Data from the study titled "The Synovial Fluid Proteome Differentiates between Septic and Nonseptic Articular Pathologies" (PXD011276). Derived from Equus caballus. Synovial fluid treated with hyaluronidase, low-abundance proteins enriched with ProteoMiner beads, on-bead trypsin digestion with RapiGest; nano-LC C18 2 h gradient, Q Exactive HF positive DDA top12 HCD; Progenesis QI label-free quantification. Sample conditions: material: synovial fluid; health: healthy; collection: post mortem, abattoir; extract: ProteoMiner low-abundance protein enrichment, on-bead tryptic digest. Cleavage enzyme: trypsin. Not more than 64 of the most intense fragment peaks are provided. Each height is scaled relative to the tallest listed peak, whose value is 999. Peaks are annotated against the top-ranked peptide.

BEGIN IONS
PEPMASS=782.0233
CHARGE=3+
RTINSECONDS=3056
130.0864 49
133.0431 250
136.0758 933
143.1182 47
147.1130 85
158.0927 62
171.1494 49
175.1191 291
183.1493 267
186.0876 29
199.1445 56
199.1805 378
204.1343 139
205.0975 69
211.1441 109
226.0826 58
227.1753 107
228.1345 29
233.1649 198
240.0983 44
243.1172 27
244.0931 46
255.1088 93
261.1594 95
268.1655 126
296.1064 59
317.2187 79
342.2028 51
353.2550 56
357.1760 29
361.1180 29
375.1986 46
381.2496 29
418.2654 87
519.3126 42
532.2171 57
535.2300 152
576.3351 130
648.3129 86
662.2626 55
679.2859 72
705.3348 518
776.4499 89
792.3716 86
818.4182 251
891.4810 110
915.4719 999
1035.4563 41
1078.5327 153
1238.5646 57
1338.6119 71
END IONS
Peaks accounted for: y1+ 175.1191; y3+ 375.1986; y4+ 535.2300; y5+ 648.3129; y6+ 705.3348; y7+ 818.4182; y8+ 915.4719; y9+ 1078.5327; y10+ 1238.5646; b2+ 261.1594; b6+ 679.2859; b7+ 792.3716; b9+ 1035.4563; y1-NH3+ 158.0927; b6-NH3+ 662.2626; a2+ 233.1649; int. PL-CO 183.1493; int. NA 186.0876; int. PL 211.1441; int. EN-H2O 226.0826; int. NI 228.1345; int. EN 244.0931; int. PLG 268.1655; int. NIE 357.1760; int. C(cam)AE 361.1180; int. PLGI 381.2496; imm(C(cam)) 133.0431; imm(Y) 136.0758
Best candidate: IFSGC(cam)NIENAC(cam)YPLGIC(cam)AER (0.99)
Mods: carbamidomethylation on C5, carbamidomethylation on C11 and carbamidomethylation on C17 | Formula: C99H154N28O32S3 | Backbone bonds with an ion: 13 of 19